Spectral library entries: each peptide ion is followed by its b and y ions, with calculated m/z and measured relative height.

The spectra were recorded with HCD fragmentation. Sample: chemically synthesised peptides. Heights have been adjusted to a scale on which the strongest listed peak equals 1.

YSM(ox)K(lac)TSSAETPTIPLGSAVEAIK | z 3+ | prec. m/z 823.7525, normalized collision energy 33
Mz 984.572 Int 1.00 [y(10)+]
Mz 774.436 Int 0.24 [y(8)+]
Mz 492.790 Int 0.21 [y(10)++]
Mz 1295.757 Int 0.11 [y(13)+]
Mz 887.520 Int 0.09 [y(9)+]
Mz 1174.493 Int 0.08 [b(10)+]
Mz 699.302 Int 0.07 [b(5)+]
Mz 147.113 Int 0.07 [y(1)+]
Mz 1073.446 Int 0.06 [b(9)+]
Mz 460.277 Int 0.05 [y(4)+]
Mz 598.254 Int 0.05 [b(4)+]
Mz 331.234 Int 0.05 [y(3)+]
Mz 587.750 Int 0.03 [b(10)++]
Mz 1097.656 Int 0.03 [y(11)+]
Mz 559.345 Int 0.03 [y(5)+]
Mz 717.414 Int 0.03 [y(7)+]
Mz 1198.704 Int 0.03 [y(12)+]
Mz 873.366 Int 0.03 [b(7)+]
Mz 260.197 Int 0.03 [y(2)+]
Mz 786.334 Int 0.02 [b(6)+]
Mz 398.138 Int 0.02 [b(3)+]
Mz 630.382 Int 0.02 [y(6)+]
Mz 537.226 Int 0.02 [b(9)++]
Mz 549.332 Int 0.02 [y(11)++]
Mz 1372.594 Int 0.01 [b(12)+]
Mz 251.103 Int 0.01 [b(2)+]
Mz 350.155 Int 0.01 [b(5)++]

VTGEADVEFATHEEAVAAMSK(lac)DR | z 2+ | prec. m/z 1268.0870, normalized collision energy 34
Mz 1516.706 Int 1.00 [y(13)+]
Mz 850.409 Int 0.83 [y(7)+]
Mz 1149.557 Int 0.82 [y(10)+]
Mz 175.119 Int 0.82 [y(1)+]
Mz 1278.599 Int 0.82 [y(11)+]
Mz 1415.658 Int 0.73 [y(12)+]
Mz 1020.514 Int 0.61 [y(9)+]
Mz 1587.743 Int 0.49 [y(14)+]
Mz 708.333 Int 0.45 [y(12)++]
Mz 708.334 Int 0.45 [y(5)+]
Mz 949.477 Int 0.43 [y(8)+]
Mz 201.123 Int 0.37 [b(2)+]
Mz 779.372 Int 0.36 [y(6)+]
Mz 573.251 Int 0.36 [b(6)+]
Mz 1863.854 Int 0.36 [y(16)+]
Mz 1734.812 Int 0.33 [y(15)+]
Mz 387.187 Int 0.31 [b(4)+]
Mz 577.294 Int 0.29 [y(4)+]
Mz 1515.660 Int 0.23 [b(14)+]
Mz 1168.029 Int 0.19 [y(21)++]
Mz 801.362 Int 0.17 [b(8)+]
Mz 290.146 Int 0.15 [y(2)+]

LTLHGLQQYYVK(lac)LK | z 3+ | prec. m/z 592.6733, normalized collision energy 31
Mz 722.445 Int 1.00 [y(5)+]
Mz 559.381 Int 0.71 [y(4)+]
Mz 460.313 Int 0.66 [y(3)+]
Mz 885.508 Int 0.40 [y(6)+]
Mz 260.197 Int 0.30 [y(2)+]
Mz 635.388 Int 0.30 [b(6)+]
Mz 763.446 Int 0.29 [b(7)+]
Mz 891.505 Int 0.29 [b(8)+]
Mz 147.113 Int 0.28 [y(1)+]
Mz 446.256 Int 0.22 [b(8)++]
Mz 382.227 Int 0.20 [b(7)++]
Mz 522.303 Int 0.17 [b(5)+]
Mz 465.282 Int 0.15 [b(4)+]
Mz 215.139 Int 0.12 [b(2)+]
Mz 1054.568 Int 0.12 [b(9)+]
Mz 280.194 Int 0.07 [y(4)++]
Mz 781.440 Int 0.06 [y(12)++]
Mz 1013.567 Int 0.05 [y(7)+]
Mz 831.964 Int 0.03 [y(13)++]
Mz 724.898 Int 0.03 [y(11)++]
Mz 507.287 Int 0.03 [y(7)++]
Mz 361.726 Int 0.02 [y(5)++]
Mz 1311.731 Int 0.02 [y(10)+]
Mz 261.655 Int 0.02 [b(5)++]
Mz 571.316 Int 0.02 [y(8)++]
Mz 1141.625 Int 0.01 [y(8)+]
Mz 609.319 Int 0.01 [b(10)++]
Mz 1316.700 Int 0.01 [b(11)+]
Mz 328.223 Int 0.01 [b(3)+]

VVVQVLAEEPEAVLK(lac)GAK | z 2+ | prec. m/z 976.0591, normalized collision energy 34
Mz 984.572 Int 1.00 [y(9)+]
Mz 199.144 Int 0.71 [b(2)+]
Mz 426.271 Int 0.70 [b(4)+]
Mz 1313.695 Int 0.63 [y(12)+]
Mz 1426.779 Int 0.52 [y(13)+]
Mz 475.287 Int 0.44 [y(4)+]
Mz 588.372 Int 0.44 [y(5)+]
Mz 1242.658 Int 0.39 [y(11)+]
Mz 1113.615 Int 0.33 [y(10)+]
Mz 298.213 Int 0.28 [b(3)+]
Mz 525.340 Int 0.28 [b(5)+]
Mz 275.171 Int 0.21 [y(3)+]
Mz 758.477 Int 0.16 [y(7)+]
Mz 1525.847 Int 0.16 [y(14)+]
Mz 687.440 Int 0.13 [y(6)+]
Mz 147.113 Int 0.08 [y(1)+]
Mz 638.424 Int 0.07 [b(6)+]
Mz 218.150 Int 0.04 [y(2)+]
Mz 709.461 Int 0.04 [b(7)+]
Mz 887.520 Int 0.03 [y(8)+]
Mz 1653.906 Int 0.02 [y(15)+]
Mz 492.790 Int 0.02 [y(9)++]
Mz 967.546 Int 0.01 [b(9)+]

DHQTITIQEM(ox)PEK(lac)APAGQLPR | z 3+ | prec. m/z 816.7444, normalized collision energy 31
Mz 738.426 Int 1.00 [y(7)+]
Mz 175.119 Int 0.78 [y(1)+]
Mz 809.463 Int 0.71 [y(8)+]
Mz 1235.674 Int 0.32 [y(11)+]
Mz 272.172 Int 0.29 [y(2)+]
Mz 369.716 Int 0.27 [y(7)++]
Mz 570.336 Int 0.26 [y(5)+]
Mz 482.199 Int 0.26 [b(4)+]
Mz 618.341 Int 0.20 [y(11)++]
Mz 820.385 Int 0.19 [b(13)++]
Mz 820.409 Int 0.19 [y(14)++]
Mz 595.283 Int 0.17 [b(5)+]
Mz 1009.579 Int 0.16 [y(9)+]
Mz 1213.552 Int 0.12 [b(10)+]
Mz 253.093 Int 0.11 [b(2)+]
Mz 381.152 Int 0.10 [b(3)+]
Mz 937.474 Int 0.09 [b(8)+]
Mz 469.241 Int 0.09 [b(8)++]
Mz 641.373 Int 0.09 [y(6)+]
Mz 1138.621 Int 0.08 [y(10)+]
Mz 1137.557 Int 0.07 [b(20)++]
Mz 1066.516 Int 0.07 [b(9)+]
Mz 385.256 Int 0.06 [y(3)+]
Mz 756.380 Int 0.06 [y(13)++]
Mz 696.331 Int 0.05 [b(6)+]
Mz 127.050 Int 0.05 [b(2)++]
Mz 691.858 Int 0.04 [y(12)++]
Mz 257.161 Int 0.04 [y(4)++]
Mz 513.314 Int 0.03 [y(4)+]
Mz 720.327 Int 0.03 [b(12)++]
Mz 533.762 Int 0.03 [b(9)++]
Mz 1439.647 Int 0.02 [b(12)+]
Mz 1382.710 Int 0.02 [y(12)+]
Mz 904.430 Int 0.01 [b(15)++]

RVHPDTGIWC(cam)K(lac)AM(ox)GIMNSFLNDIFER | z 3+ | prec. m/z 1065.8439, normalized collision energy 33
Mz 175.119 Int 1.00 [y(1)+]
Mz 226.119 Int 0.91 [y(3)++]
Mz 793.384 Int 0.68 [y(6)+]
Mz 778.382 Int 0.67 [y(13)++]
Mz 451.230 Int 0.56 [y(3)+]
Mz 906.468 Int 0.40 [y(7)+]
Mz 679.341 Int 0.29 [y(5)+]
Mz 564.314 Int 0.22 [y(4)+]
Mz 304.162 Int 0.21 [y(2)+]
Mz 1697.789 Int 0.18 [b(14)+]

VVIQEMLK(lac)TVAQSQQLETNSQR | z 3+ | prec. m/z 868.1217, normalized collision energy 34
Mz 734.343 Int 1.00 [y(6)+]
Mz 847.427 Int 0.96 [y(7)+]
Mz 1190.576 Int 0.86 [y(10)+]
Mz 605.300 Int 0.72 [y(5)+]
Mz 975.485 Int 0.66 [y(8)+]
Mz 199.144 Int 0.50 [b(2)+]
Mz 1389.672 Int 0.44 [y(12)+]
Mz 1318.635 Int 0.37 [y(11)+]
Mz 1103.544 Int 0.31 [y(9)+]
Mz 175.119 Int 0.27 [y(1)+]
Mz 504.252 Int 0.27 [y(4)+]
Mz 700.370 Int 0.25 [b(6)+]
Mz 813.454 Int 0.22 [b(7)+]
Mz 390.210 Int 0.21 [y(3)+]
Mz 1013.570 Int 0.15 [b(8)+]
Mz 569.329 Int 0.15 [b(5)+]
Mz 303.178 Int 0.12 [y(2)+]
Mz 1589.788 Int 0.09 [y(14)+]
Mz 312.228 Int 0.09 [b(3)+]
Mz 440.287 Int 0.07 [b(4)+]
Mz 1114.618 Int 0.06 [b(9)+]
Mz 507.289 Int 0.06 [b(8)++]
Mz 1488.740 Int 0.05 [y(13)+]
Mz 557.812 Int 0.04 [b(9)++]
Mz 1789.904 Int 0.04 [y(15)+]

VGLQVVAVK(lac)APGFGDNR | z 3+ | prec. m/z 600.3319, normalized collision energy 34
Mz 762.353 Int 1.00 [y(7)+]
Mz 289.162 Int 0.31 [y(2)+]
Mz 665.300 Int 0.31 [y(6)+]
Mz 381.680 Int 0.29 [y(7)++]
Mz 833.390 Int 0.26 [y(8)+]
Mz 667.414 Int 0.23 [b(7)+]
Mz 497.308 Int 0.17 [b(5)+]
Mz 766.482 Int 0.16 [b(8)+]
Mz 398.240 Int 0.14 [b(4)+]
Mz 608.279 Int 0.13 [y(5)+]
Mz 461.210 Int 0.11 [y(4)+]
Mz 175.119 Int 0.10 [y(1)+]
Mz 596.377 Int 0.08 [b(6)+]
Mz 1033.506 Int 0.07 [y(9)+]
Mz 270.181 Int 0.05 [b(3)+]
Mz 417.199 Int 0.02 [y(8)++]
Mz 966.598 Int 0.02 [b(9)+]
Mz 1132.575 Int 0.01 [y(10)+]
Mz 157.097 Int 0.01 [b(2)+]
Mz 304.643 Int 0.01 [y(5)++]
Mz 1203.612 Int 0.01 [y(11)+]
Mz 1037.635 Int 0.01 [b(10)+]
Mz 231.109 Int 0.01 [y(4)++]

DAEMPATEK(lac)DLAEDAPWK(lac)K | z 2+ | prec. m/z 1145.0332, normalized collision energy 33
Mz 316.114 Int 1.00 [b(3)+]
Mz 187.071 Int 0.63 [b(2)+]
Mz 630.361 Int 0.63 [y(4)+]
Mz 701.398 Int 0.42 [y(5)+]
Mz 347.229 Int 0.39 [y(2)+]
Mz 1244.616 Int 0.23 [y(10)+]
Mz 1016.505 Int 0.22 [y(8)+]
Mz 945.468 Int 0.18 [y(7)+]
Mz 1129.589 Int 0.17 [y(9)+]
Mz 816.425 Int 0.17 [y(6)+]
Mz 1842.912 Int 0.15 [y(15)+]
Mz 921.960 Int 0.12 [y(15)++]
Mz 147.113 Int 0.08 [y(1)+]
Mz 1444.732 Int 0.07 [y(11)+]
Mz 533.308 Int 0.07 [y(3)+]

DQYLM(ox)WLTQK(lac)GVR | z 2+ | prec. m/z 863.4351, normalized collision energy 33
Mz 244.093 Int 1.00 [b(2)+]
Mz 1059.595 Int 0.57 [y(8)+]
Mz 175.119 Int 0.48 [y(1)+]
Mz 760.431 Int 0.47 [y(6)+]
Mz 873.515 Int 0.40 [y(7)+]
Mz 407.156 Int 0.38 [b(3)+]
Mz 1206.630 Int 0.23 [y(9)+]
Mz 520.240 Int 0.18 [b(4)+]
Mz 331.209 Int 0.14 [y(3)+]
Mz 531.325 Int 0.13 [y(4)+]
Mz 659.383 Int 0.12 [y(5)+]

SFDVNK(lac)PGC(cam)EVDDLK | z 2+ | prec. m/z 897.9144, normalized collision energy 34
Mz 350.135 Int 1.00 [b(3)+]
Mz 235.108 Int 0.39 [b(2)+]
Mz 763.362 Int 0.26 [b(6)+]
Mz 260.197 Int 0.23 [y(2)+]
Mz 490.251 Int 0.21 [y(4)+]
Mz 147.113 Int 0.16 [y(1)+]
Mz 589.319 Int 0.15 [y(5)+]
Mz 718.362 Int 0.11 [y(6)+]
Mz 375.224 Int 0.10 [y(3)+]
Mz 449.203 Int 0.10 [b(4)+]
Mz 563.246 Int 0.08 [b(5)+]
Mz 935.414 Int 0.08 [y(8)+]
Mz 1560.721 Int 0.03 [y(13)+]

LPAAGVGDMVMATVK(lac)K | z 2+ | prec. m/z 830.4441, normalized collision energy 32
Mz 347.229 Int 1.00 [y(2)+]
Mz 1151.580 Int 0.99 [y(10)+]
Mz 211.144 Int 0.70 [b(2)+]
Mz 147.113 Int 0.59 [y(1)+]
Mz 282.181 Int 0.57 [b(3)+]
Mz 353.218 Int 0.46 [b(4)+]
Mz 547.345 Int 0.45 [y(4)+]
Mz 1307.670 Int 0.41 [y(12)+]
Mz 1250.648 Int 0.41 [y(11)+]
Mz 749.423 Int 0.41 [y(6)+]
Mz 618.382 Int 0.32 [y(5)+]
Mz 773.902 Int 0.31 [y(15)++]
Mz 446.297 Int 0.28 [y(3)+]
Mz 509.308 Int 0.26 [b(6)+]
Mz 1449.744 Int 0.22 [y(14)+]
Mz 410.240 Int 0.19 [b(5)+]
Mz 848.491 Int 0.15 [y(7)+]
Mz 812.397 Int 0.14 [b(9)+]
Mz 911.466 Int 0.14 [b(10)+]
Mz 1094.558 Int 0.14 [y(9)+]
Mz 1378.707 Int 0.12 [y(13)+]
Mz 1042.506 Int 0.10 [b(11)+]
Mz 979.531 Int 0.09 [y(8)+]
Mz 681.357 Int 0.07 [b(8)+]
Mz 1513.775 Int 0.07 [b(15)+]
Mz 1546.797 Int 0.06 [y(15)+]
Mz 1214.591 Int 0.06 [b(13)+]
Mz 654.339 Int 0.06 [y(12)++]
Mz 566.330 Int 0.05 [b(7)+]
Mz 689.857 Int 0.02 [y(13)++]
Mz 1113.543 Int 0.02 [b(12)+]